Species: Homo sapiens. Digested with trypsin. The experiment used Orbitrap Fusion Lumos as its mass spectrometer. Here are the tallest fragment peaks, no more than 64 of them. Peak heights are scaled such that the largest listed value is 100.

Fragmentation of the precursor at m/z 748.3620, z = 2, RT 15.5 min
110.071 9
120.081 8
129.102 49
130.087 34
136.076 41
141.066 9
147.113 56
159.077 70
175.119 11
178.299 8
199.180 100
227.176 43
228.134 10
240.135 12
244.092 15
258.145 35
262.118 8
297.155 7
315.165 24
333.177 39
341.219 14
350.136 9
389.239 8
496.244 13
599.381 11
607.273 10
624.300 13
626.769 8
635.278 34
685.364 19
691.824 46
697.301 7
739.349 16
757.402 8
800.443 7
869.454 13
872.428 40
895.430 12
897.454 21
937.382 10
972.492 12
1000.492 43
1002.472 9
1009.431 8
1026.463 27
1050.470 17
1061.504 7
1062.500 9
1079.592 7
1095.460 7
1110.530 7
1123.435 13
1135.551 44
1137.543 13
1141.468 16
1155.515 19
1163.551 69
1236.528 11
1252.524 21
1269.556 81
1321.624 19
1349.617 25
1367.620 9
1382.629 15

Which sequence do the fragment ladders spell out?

The neutral mass is 1494.709 Da for the 2+ precursor at m/z 748.3620.

Stepping through the y ions from the C-terminus, beginning from water plus a proton (19.018):
y1 147.113: +128.095 = K
y2 333.177: +186.064 = E(+57.02)
y3 496.244: +163.067 = Y
y4 624.300: +128.056 = Q
y6 895.430: +271.130 = a gap consistent with D + R
y7 1026.463: +131.033 = M
y8 1155.515: +129.052 = E
y9 1269.556: +114.041 = N
y10 1382.629: +113.073 = L/I
Remaining mass between the last y ion and MH+: 113.09 = L/I

The b ladder begins at 1.007 (a proton) and is read from the N-terminus:
b2 227.176: +226.169 = maybe L/I + L/I
b3 341.219: +114.043 = N
b ion 757.402: +416.183 = an unassigned stretch
b ion 872.428: +115.026 = D
b ion 1000.492: +128.064 = Q
b ion 1163.551: +163.059 = Y
b ion 1349.617: +186.066 = E(+57.02)
MH+ - H2O - last b ion: 128.09 = K

b 757.402 plus y 895.430 differs from the neutral mass plus two protons by 156.11 = R

The spectrum matches ILNEMRDQYE[Carbamidomethyl]K, whose calculated mass is 1494.714 Da. The ladders do not distinguish L from I.

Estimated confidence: 90%
Fragment ions:
| m/z | ion |
|---|---|
| 129.10 | y1-H2O |
| 130.09 | y1-NH3 |
| 136.08 | imm(Y) |
| 147.11 | y1 |
| 199.18 | a2 |
| 227.18 | b2 |
| 228.13 | LN internal |
| 244.09 | NE internal |
| 315.17 | y2-H2O |
| 333.18 | y2 |
| 341.22 | b3 |
| 350.14 | YE[Carbamidomethyl] internal |
| 496.24 | y3 |
| 607.27 | y4-NH3 |
| 624.30 | y4 |
| 626.77 | y9-NH3(2+) |
| 635.28 | y9(2+) |
| 691.82 | y10(2+) |
| 739.35 | p-H2O(2+) |
| 757.40 | b6 |
| 872.43 | b7 |
| 895.43 | y6 |
| 972.49 | a8 |
| 1000.49 | b8 |
| 1009.43 | y7-NH3 |
| 1026.46 | y7 |
| 1135.55 | a9 |
| 1155.52 | y8 |
| 1163.55 | b9 |
| 1252.52 | y9-NH3 |
| 1269.56 | y9 |
| 1321.62 | a10 |
| 1349.62 | b10 |
| 1382.63 | y10 |